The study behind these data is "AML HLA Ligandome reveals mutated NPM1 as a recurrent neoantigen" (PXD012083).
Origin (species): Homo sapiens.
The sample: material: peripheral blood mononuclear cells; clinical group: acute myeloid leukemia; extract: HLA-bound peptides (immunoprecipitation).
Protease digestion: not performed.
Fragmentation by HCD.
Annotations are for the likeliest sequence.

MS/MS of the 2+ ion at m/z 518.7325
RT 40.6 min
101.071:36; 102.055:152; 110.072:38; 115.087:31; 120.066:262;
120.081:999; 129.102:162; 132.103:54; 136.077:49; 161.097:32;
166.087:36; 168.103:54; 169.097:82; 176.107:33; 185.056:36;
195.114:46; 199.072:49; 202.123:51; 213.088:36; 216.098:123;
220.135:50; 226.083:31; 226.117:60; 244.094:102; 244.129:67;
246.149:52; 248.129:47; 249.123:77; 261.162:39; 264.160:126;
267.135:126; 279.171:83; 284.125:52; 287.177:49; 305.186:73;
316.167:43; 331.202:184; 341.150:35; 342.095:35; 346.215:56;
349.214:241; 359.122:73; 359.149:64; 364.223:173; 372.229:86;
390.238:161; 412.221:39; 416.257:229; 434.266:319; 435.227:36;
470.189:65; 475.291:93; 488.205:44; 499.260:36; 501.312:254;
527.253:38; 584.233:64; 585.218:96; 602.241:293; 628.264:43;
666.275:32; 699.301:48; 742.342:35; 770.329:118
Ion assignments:
- y1-H2O+, 102.055
- y1+, 120.066
- imm. F, 120.081
- int. PA, 169.097
- int. DP, 213.088
- a2+, 216.098
- b2-H2O+, 226.083
- b2+, 244.094
- int. DK, 244.129
- y2-H2O+, 249.123
- y2+, 267.135
- int. DPA, 284.125
- int. PAF, 316.167
- b6-H2O++, 341.150
- b3-NH3+, 342.095
- b3+, 359.122
- int. KDPA, 412.221
- y4+, 435.227
- b4-NH3+, 470.189
- b5-H2O+, 584.233
- b5-NH3+, 585.218
- b5+, 602.241
- b6+, 699.301
- a7+, 742.342
- b7+, 770.329
Top candidate: NEDKDPAFT
Confidence in the match: secure, 99%
Alternatives: none close
Mods: none
Formula: C44H65N11O18
Error: -0.4 ppm
Intensity explained: 48%
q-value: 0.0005
Organism: Homo sapiens
Measured neutral mass: 1035.450 Da